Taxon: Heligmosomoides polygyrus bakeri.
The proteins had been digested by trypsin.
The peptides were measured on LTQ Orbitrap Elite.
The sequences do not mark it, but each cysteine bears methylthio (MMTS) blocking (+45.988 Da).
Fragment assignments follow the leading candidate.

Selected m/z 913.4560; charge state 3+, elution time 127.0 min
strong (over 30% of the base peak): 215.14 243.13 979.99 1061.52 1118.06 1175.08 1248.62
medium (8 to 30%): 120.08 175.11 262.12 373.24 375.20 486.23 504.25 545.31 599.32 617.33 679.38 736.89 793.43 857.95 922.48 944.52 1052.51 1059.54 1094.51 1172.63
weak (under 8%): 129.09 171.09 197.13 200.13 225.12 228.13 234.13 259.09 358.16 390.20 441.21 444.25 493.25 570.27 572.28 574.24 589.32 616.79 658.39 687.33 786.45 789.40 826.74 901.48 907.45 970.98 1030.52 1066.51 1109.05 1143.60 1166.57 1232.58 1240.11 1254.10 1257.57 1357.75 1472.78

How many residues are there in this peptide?
A total of 24 residues.

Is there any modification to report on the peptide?
No modification to report.

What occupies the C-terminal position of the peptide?
Arginine (R).

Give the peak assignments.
[(120.08, "immonium F"), (215.14, "a2"), (225.12, "b2-18"), (228.13, "int. NL"), (243.13, "b2"), (259.09, "int. EE"), (262.12, "int. FN"), (358.16, "int. ELD"), (390.20, "b3"), (444.25, "y8^2"), (486.23, "b4-18"), (504.25, "b4"), (545.31, "y5"), (599.32, "b5-18"), (617.33, "b5"), (658.39, "y6"), (679.38, "y13^2"), (736.89, "y14^2"), (786.45, "y7"), (793.43, "y15^2"), (857.95, "y16^2"), (907.45, "prec-18^3"), (922.48, "y17^2"), (944.52, "y9"), (970.98, "y18-18^2"), (979.99, "y18^2"), (1052.51, "y19-18^2"), (1059.54, "y10"), (1061.52, "y19^2"), (1109.05, "y20-18^2"), (1118.06, "y20^2"), (1166.57, "y21-17^2"), (1172.63, "y11"), (1175.08, "y21^2"), (1240.11, "y22-17^2"), (1248.62, "y22^2"), (1357.75, "y13"), (1472.78, "y14")]

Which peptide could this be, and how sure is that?
EIFNLYDEELDGKIDGTQIGDVVR
Estimated confidence: 0.99

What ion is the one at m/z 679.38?
m/z 679.38 corresponds to y13^2, i.e. the last 13 residues (GKIDGTQIGDVVR), charge 2+.

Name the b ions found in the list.
b2, b3, b4 and b5.

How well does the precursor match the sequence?
The calculated m/z equals 913.4555; accordingly, the error equals +0.6 ppm.